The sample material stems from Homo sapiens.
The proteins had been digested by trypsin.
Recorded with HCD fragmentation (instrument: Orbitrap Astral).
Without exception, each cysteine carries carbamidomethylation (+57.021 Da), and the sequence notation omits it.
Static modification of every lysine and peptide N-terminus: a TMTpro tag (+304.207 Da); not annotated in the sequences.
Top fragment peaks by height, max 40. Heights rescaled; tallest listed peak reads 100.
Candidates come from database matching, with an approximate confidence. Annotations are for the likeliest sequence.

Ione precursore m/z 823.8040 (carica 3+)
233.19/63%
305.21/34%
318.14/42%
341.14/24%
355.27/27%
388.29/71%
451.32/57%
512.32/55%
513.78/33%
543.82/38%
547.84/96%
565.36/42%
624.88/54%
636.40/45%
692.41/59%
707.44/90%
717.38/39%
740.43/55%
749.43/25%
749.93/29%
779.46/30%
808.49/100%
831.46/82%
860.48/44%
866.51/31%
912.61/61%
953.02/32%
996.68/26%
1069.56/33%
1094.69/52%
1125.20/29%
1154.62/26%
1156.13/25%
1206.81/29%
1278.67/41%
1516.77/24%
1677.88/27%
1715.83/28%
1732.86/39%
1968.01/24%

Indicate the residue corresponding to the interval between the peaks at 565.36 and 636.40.
That is a gap of 71.04, so it matches alanine (A) (residue mass 71.04).

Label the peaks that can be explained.
451.32 y1 +K, 565.36 y2 +N, 636.40 y3 +A, 707.44 y4 +A, 808.49 y5 +T, 1278.67 y9, 1732.86 y14, 512.32 b4^2, 1094.69 b5 +A, 547.84 b5^2, 624.88 b7^2 +PG, 749.93 b9^2 +YS, 831.46 b10^2 +Y, 953.02 b13^2 +TAA, 1715.83 y14-17, 318.14 internal PGY, 305.21 cleaved tag

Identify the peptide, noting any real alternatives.
KTGQAPGYSYTAANK 0.99

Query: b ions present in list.
b4, b5, b7, b9, b10 and b13.

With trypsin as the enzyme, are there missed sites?
The sequence shows 1: after K1.

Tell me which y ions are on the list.
y1, y2, y3, y4, y5, y9 and y14.

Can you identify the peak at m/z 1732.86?
The signal at m/z 1732.86 is annotated y14: the last 14 residues (TGQAPGYSYTAANK), charge 1+.